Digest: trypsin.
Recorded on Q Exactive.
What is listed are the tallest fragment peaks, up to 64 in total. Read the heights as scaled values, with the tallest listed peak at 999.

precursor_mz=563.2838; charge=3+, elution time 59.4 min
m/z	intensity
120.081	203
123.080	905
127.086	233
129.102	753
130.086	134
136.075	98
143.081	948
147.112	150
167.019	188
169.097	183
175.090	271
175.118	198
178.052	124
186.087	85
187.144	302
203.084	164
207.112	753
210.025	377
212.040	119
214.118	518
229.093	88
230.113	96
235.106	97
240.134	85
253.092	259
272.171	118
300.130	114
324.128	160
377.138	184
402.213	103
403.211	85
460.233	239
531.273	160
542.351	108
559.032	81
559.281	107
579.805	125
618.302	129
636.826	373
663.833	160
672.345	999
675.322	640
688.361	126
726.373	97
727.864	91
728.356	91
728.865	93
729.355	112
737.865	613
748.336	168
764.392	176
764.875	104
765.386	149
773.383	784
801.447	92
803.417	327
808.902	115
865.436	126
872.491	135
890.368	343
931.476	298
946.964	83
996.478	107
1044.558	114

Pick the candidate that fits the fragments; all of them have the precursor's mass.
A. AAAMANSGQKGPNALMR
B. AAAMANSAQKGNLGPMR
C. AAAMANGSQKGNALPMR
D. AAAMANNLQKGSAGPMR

D fits best. Matched b and y ions by option: 9 for A, 12 for B, 10 for C and 18 for D.

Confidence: very strong, 99%
Ions assigned:
175.118: y1
403.211: y3
460.233: y4
531.273: y5
618.302: y6
675.322: y7
803.417: y8
402.213: y8²⁺
931.476: y9
1044.558: y10
579.805: y11²⁺
636.826: y12²⁺
672.345: y13²⁺
737.865: y14²⁺
773.383: y15²⁺
808.902: y16²⁺
143.081: b2
214.118: b3
663.833: y13-NH3²⁺
728.865: y14-H2O²⁺
729.355: y14-NH3²⁺
764.875: y15-NH3²⁺
175.090: AM-CO internal
186.087: AN internal
203.084: AM internal
229.093: NN internal
300.130: ANN internal